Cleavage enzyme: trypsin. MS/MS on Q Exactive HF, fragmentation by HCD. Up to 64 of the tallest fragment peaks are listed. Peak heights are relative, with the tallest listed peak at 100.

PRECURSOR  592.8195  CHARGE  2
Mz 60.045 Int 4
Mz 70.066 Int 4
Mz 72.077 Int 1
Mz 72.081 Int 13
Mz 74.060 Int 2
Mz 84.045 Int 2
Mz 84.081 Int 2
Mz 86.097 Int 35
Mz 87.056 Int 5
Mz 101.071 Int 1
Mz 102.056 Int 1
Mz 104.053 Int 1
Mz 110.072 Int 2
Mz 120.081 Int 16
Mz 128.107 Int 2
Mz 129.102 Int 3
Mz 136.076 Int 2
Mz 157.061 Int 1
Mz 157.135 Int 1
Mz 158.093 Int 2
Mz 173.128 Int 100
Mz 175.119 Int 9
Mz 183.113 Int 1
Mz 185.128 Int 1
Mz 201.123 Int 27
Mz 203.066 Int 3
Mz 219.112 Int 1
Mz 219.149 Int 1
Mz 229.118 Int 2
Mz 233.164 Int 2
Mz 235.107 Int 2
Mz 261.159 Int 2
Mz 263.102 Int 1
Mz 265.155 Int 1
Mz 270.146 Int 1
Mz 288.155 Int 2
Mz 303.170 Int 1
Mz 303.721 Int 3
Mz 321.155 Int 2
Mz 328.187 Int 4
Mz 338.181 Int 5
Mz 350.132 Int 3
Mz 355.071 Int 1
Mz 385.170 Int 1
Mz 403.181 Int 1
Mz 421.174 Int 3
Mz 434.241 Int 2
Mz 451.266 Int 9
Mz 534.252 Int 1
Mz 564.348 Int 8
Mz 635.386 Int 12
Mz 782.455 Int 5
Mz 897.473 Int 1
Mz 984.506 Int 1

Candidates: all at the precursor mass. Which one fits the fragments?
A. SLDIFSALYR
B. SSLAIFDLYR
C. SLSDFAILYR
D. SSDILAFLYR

C, i.e. SLSDFAILYR.

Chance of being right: 99%
Fragment assignments: 173.128 [a2], 86.097 [immonium L/I], 201.123 [b2], 120.081 [immonium F], 635.386 [y5], 175.119 [y1], 451.266 [y3], 564.348 [y4], 782.455 [y6], 338.181 [y2], 60.045 [a1], 350.132 [SDF internal], 421.174 [SDFA internal], 203.066 [SD internal], 434.241 [y3-NH3], 321.155 [y2-NH3], 136.076 [immonium Y], 288.155 [b3], 235.107 [DF-CO internal], 158.093 [y1-NH3], 385.170 [b4-H2O], 263.102 [DF internal], 219.112 [FA internal], 157.135 [AI-CO internal], 984.506 [y8], 403.181 [b4], 183.113 [b2-H2O], 185.128 [AI internal], 270.146 [b3-H2O], 897.473 [y7]